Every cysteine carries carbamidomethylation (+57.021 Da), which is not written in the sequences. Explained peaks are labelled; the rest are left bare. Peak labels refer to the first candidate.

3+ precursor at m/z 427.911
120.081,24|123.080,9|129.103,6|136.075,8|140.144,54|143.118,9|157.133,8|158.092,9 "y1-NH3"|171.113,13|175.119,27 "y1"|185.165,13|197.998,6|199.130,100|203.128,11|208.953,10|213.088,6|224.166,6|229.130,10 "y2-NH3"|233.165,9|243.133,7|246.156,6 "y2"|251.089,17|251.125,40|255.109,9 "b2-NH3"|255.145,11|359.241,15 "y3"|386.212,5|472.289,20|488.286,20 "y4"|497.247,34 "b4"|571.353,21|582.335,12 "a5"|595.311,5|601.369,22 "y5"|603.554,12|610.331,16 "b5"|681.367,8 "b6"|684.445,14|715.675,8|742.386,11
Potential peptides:
1) DRPQLALEIAR	highly likely
Mods: none; Matched intensity: 29%; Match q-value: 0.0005; Order not fixed by the main ion series: D1-Q4

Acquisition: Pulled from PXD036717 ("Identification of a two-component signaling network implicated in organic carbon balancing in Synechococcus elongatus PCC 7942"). The biological source of the sample is Synechococcus elongatus PCC 7942 = FACHB-805. Sample conditions: strain: PCC 7942; material: cells; genotype: sucrose export strain (CscB-SPS); extract: streptavidin-enriched biotinylated proteins; comparison: RpaA-APEX2 bait versus parent strain without fusion. Digestion enzyme: trypsin. Instrument: Q Exactive. Multiply charged fragments may be listed at their singly charged m/z, since the data were charge-deconvoluted.